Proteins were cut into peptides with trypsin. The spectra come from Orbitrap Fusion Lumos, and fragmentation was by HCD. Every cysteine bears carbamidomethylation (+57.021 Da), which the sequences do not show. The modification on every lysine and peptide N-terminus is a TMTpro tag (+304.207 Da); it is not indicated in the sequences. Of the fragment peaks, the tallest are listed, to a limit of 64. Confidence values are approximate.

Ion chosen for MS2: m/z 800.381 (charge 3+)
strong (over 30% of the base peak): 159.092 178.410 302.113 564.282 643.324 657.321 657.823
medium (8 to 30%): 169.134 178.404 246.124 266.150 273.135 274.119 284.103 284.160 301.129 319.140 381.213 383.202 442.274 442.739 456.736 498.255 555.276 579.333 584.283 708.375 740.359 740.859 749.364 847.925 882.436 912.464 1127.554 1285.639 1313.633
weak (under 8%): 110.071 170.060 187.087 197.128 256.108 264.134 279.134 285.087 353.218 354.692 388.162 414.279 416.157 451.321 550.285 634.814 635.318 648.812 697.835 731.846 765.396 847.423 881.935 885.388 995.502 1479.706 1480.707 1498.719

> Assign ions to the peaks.
y_2 +WN (319.140), b_1 +H (442.274), b_2 +H (579.333), b_3 +E (708.375), b_3 2+ (354.692), b_4 +G (765.396), b_4 2+ (383.202), b_5 +F (912.464), b_5 2+ (456.736), b_7 +TN (1127.554), b_7 2+ (564.282), b_8 +W (1313.633), b_8 2+ (657.321), b_10 2+ +PS (749.364), b_12 2+ +PV (847.423), y_2-H2O (301.129), y_2-NH3 (302.113), y_3-NH3 (416.157), y_7-NH3 (885.388), b_6-H2O (995.502), b_6-H2O 2+ (498.255), b_7-H2O 2+ (555.276), b_8-NH3 2+ (648.812), b_10-H2O (1479.706), b_10-H2O 2+ (740.359), b_13-H2O 2+ (881.935), a_1 (414.279), a_8 (1285.639), int. PV-CO (169.134), int. PV (197.128), int. SW-CO (246.124), int. SW-H2O (256.108), int. SPV-H2O (266.150), int. SW (274.119), int. SPV (284.160), int. PSPV (381.213), int. SWN (388.162), int. PVSWN (584.283), Imm-H (110.071), Imm-W (159.092), b_8 2+ iso1 (657.823), b_10-H2O 2+ iso1 (740.859), b_12 2+ iso1 (847.925), b_13-H2O 2+ iso1 (882.436), b_10-H2O iso1 (1480.707)

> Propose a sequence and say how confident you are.
1) HHEGFTNWPSPVSWNWN: near certain